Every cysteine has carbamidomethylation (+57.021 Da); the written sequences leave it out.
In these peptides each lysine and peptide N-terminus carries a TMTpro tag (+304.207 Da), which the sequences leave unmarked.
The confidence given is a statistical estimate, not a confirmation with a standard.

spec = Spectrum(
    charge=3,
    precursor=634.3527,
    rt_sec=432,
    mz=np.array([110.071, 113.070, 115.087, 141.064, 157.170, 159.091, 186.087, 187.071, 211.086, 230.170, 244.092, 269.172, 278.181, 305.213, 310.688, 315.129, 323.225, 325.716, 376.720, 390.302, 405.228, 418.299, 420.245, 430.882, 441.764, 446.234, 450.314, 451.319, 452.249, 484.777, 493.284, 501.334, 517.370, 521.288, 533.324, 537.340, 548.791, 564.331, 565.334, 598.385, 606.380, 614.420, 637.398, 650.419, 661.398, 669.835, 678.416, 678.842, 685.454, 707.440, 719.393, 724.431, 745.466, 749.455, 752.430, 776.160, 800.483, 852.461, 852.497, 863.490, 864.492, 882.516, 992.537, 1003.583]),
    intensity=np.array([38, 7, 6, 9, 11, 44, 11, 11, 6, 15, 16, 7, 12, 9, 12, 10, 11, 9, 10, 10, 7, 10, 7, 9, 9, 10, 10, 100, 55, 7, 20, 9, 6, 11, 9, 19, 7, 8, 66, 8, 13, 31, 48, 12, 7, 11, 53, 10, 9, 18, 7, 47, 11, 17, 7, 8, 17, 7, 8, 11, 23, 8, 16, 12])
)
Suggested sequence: M[Oxidation]LLADQGQSWK
Estimated confidence: almost certain
Modifications: oxidation on M1 | Molecular formula: C72[13C]14H139N17[15N]4O24S | Calculated monoisotopic mass: 1900.0374 Da | Source protein: Glutathione S-transferase P (GSTP1, P09211) | Location: 20-30 | Neutral mass: 1900.036 Da | Stretches of unproven order: D5-Q6
Interpreted peaks:
y1	451.319
b2	565.334
b1	452.249
b3	678.416
y2	637.398
y3	724.431
immonium W	159.091
b3-CH4SO	614.420
a2	537.340
b4	749.455
b5-CH4SO	800.483
b6	992.537
int(DQ)	244.092
y2-NH3(2+)	310.688
a3	650.419
int(QG)	186.087
int(AD)	187.071
int(ADQ)	315.129
b4-CH4SO	685.454
b2-CH4SO	501.334
intact tag	305.213
y4	852.497

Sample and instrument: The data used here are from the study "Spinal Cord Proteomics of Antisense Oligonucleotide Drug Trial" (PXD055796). The sample under study is from Homo sapiens. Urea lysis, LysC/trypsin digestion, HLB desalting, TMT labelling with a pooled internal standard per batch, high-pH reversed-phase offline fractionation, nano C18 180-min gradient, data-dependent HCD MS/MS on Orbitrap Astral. Conditions of this sample: run type: fraction series; material: spinal cord tissue; extract: high-pH reversed-phase peptide fraction; fraction: 06. Enzyme used for proteolysis: trypsin. Tandem mass spectra were obtained on Orbitrap Astral by means of HCD fragmentation.